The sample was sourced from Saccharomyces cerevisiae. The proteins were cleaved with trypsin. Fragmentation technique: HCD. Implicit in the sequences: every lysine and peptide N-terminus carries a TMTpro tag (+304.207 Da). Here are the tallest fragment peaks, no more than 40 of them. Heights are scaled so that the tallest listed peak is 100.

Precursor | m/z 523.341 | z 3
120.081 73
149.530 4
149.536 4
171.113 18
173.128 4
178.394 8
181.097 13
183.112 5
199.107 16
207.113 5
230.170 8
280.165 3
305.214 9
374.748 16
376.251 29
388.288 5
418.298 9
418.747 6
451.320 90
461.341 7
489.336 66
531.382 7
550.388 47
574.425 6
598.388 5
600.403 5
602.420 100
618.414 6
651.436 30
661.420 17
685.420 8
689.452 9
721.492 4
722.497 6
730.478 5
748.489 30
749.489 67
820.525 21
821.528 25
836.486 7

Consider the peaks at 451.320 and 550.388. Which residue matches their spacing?
Gap: 99.068 | Match: valine (V) | Residue mass: 99.068

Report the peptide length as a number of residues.
Its length is 9 residues.

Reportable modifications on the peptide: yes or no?
None.

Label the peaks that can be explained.
451.32 → y1 +K
550.39 → y2 +V
651.44 → y3 +T
748.49 → y4 +P
374.75 → y4^2+
376.25 → b1 +A
489.34 → b2 +I
602.42 → b3 +I
749.49 → b4 +F
820.53 → b5 +A
730.48 → y4-H2O
461.34 → a2
574.43 → a3
721.49 → a4
171.11 → internal-PT-CO
181.10 → internal-PT-H2O
199.11 → internal-PT
120.08 → immonium F
305.21 → cleaved tag

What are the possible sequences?
#1 AIIFAPTVK: 99%

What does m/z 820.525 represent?
mz=820.525; ion=b5; description=the first 5 residues (AIIFA), charge 1+

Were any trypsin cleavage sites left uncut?
The peptide contains none.